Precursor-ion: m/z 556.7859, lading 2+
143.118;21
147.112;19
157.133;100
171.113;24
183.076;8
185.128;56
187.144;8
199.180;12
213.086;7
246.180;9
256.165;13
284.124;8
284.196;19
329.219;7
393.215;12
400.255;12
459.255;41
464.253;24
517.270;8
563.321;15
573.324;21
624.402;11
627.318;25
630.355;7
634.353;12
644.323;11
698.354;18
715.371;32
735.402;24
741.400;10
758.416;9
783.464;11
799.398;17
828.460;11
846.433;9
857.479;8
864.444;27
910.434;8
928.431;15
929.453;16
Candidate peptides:
#1 AIETAYAM[Oxidation]VK (0.99)
Modifications: oxidation on M8; Monoisotopic mass: 1111.5583 Da; Error: -1.0 ppm; Share of listed intensity explained: 55%; Bonds covered: 8 of 9; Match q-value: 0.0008; Neutral mass: 1111.557 Da; Order not fixed by the main ion series: A1-I2
Fragment assignments:
147.112	y1
246.180	y2
393.215	y3
464.253	y4
627.318	y5
698.354	y6
799.398	y7
928.431	y8
185.128	b2
329.219	y3-CH4SO
400.255	y4-CH4SO
563.321	y5-CH4SO
634.353	y6-CH4SO
735.402	y7-CH4SO
864.444	y8-CH4SO
910.434	y8-H2O
157.133	a2
Probably mixed in: AVLIAGQPGTGK [z=2] - b2 171.113, b3 284.196, y5 459.255, y8 715.371, y9 828.460

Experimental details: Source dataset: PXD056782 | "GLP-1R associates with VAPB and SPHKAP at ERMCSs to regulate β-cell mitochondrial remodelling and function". Source species: Rattus norvegicus. Digestion protease: trypsin. Recorded with HCD fragmentation (instrument: Q Exactive).